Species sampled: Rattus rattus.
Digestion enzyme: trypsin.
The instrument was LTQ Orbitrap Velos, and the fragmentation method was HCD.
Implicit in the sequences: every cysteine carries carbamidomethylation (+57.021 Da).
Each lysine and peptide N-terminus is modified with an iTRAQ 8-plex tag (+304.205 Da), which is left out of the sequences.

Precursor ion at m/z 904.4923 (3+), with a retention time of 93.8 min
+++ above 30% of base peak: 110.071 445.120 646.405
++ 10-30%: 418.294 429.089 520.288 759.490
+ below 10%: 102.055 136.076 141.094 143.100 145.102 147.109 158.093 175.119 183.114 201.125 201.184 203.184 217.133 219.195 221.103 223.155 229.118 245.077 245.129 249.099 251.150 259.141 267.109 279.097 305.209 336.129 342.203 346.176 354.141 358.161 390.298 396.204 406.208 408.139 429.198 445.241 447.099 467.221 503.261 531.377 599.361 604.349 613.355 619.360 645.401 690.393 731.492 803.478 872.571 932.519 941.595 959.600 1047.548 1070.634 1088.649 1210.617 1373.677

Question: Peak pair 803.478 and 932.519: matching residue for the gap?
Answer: Peak-to-peak difference 129.041; matches glutamate (E), residue mass 129.043.

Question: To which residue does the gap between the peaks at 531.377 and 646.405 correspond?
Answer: The gap amounts to 115.028; the matching residue is aspartate (D) at residue mass 115.027.

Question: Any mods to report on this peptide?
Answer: No, there is none to report.

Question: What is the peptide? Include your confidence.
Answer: LLDILSEHLYYDEIAVPFTR
Estimated confidence: 0.99

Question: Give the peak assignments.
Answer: 175.119 -> y1, 520.288 -> y4, 619.360 -> y5, 690.393 -> y6, 803.478 -> y7, 932.519 -> y8, 1047.548 -> y9, 1210.617 -> y10, 1373.677 -> y11, 418.294 -> b1, 531.377 -> b2, 646.405 -> b3, 759.490 -> b4, 872.571 -> b5, 959.600 -> b6, 1088.649 -> b7, 613.355 -> b8++, 158.093 -> y1-NH3, 259.141 -> y2-NH3, 406.208 -> y3-NH3, 503.261 -> y4-NH3, 941.595 -> b6-H2O, 1070.634 -> b7-H2O, 604.349 -> b8-H2O++, 390.298 -> a1, 731.492 -> a4, 183.114 -> LS-H2O internal, 201.125 -> LS internal, 217.133 -> PF-CO internal, 223.155 -> HL-CO internal, 229.118 -> LD internal, 245.077 -> DE internal, 245.129 -> PF internal, 249.099 -> EH-H2O internal, 251.150 -> HL internal, 267.109 -> EH internal, 279.097 -> YD internal, 336.129 -> SEH-H2O internal, 342.203 -> LDI internal, 346.176 -> PFT internal, 354.141 -> SEH internal, 358.161 -> DEI internal, 408.139 -> YDE internal, 429.198 -> DEIA internal, 445.241 -> VPFT internal, 467.221 -> LSEH internal, 102.055 -> imm E, 110.071 -> imm H, 136.076 -> imm Y, 305.209 -> intact tag

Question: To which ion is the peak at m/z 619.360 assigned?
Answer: The peak at m/z 619.360 is assigned to y5, which represents the last 5 residues (VPFTR), charge 1+.

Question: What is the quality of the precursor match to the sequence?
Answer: The computed m/z is 904.4914; the error is therefore +1.0 ppm.

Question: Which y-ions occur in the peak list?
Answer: y1, y4, y5, y6, y7, y8, y9, y10 and y11.

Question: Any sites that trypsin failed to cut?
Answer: Count: 0.